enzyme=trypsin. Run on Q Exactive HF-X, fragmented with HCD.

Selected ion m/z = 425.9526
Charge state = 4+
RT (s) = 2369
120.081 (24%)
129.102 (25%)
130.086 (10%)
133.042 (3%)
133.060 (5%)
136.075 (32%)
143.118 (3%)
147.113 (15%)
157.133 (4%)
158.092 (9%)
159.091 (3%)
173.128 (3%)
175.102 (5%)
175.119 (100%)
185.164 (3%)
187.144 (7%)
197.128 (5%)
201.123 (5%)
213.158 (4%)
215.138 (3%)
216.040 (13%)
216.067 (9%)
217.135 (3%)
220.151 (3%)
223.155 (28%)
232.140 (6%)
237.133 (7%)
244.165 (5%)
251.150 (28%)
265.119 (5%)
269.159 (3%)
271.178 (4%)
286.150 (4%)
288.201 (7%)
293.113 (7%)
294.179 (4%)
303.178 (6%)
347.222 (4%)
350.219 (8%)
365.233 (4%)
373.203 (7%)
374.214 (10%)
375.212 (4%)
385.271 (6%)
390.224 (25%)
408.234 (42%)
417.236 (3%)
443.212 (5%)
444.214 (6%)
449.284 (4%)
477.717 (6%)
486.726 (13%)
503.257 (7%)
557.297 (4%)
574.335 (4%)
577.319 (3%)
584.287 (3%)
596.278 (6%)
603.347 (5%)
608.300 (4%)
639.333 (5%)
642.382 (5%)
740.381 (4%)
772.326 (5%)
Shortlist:
1) KDEFDHLSPEEAQR	0.99
PTMs: none
Bond coverage: 7 of 13
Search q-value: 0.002
Neutral mass: 1699.781 Da
Fragment matches: 120.081 is imm. F | 158.092 is y1-17 | 175.119 is y1 | 286.150 is y2-17 | 303.178 is y2 | 374.214 is y3 | 443.212 is b7^2+ | 477.717 is b8-18^2+ | 486.726 is b8^2+ | 503.257 is y4 | 772.326 is b6